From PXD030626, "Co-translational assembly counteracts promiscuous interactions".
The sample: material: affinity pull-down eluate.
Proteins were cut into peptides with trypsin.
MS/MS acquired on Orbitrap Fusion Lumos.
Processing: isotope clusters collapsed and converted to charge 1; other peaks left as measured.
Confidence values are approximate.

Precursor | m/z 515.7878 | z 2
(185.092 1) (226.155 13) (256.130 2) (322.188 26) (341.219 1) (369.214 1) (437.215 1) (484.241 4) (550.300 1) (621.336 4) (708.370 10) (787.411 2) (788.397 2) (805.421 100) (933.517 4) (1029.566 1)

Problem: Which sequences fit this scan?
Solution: PKPSAIDFR (confident, 99%)

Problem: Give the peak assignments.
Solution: 185.092 int(PS), 226.155 b2, 256.130 int(PSA), 322.188 y2, 369.214 int(PSAI), 437.215 y3, 484.241 int(PSAID), 550.300 y4, 621.336 y5, 708.370 y6, 787.411 y7-18, 788.397 y7-17, 805.421 y7, 933.517 y8

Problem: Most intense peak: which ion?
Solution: The m/z 805.421 peak is y7, meaning the last 7 residues (PSAIDFR), charge 1+.

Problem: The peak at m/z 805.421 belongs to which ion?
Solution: m/z 805.421 is identified as y7, representing the last 7 residues (PSAIDFR), charge 1+.

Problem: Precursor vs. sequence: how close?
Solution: The error is +0.3 ppm relative to the theoretical m/z of 515.7876.

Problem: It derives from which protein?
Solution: tRNA-aminoacylation cofactor ARC1 (ARC1, P46672), residues 204 to 212.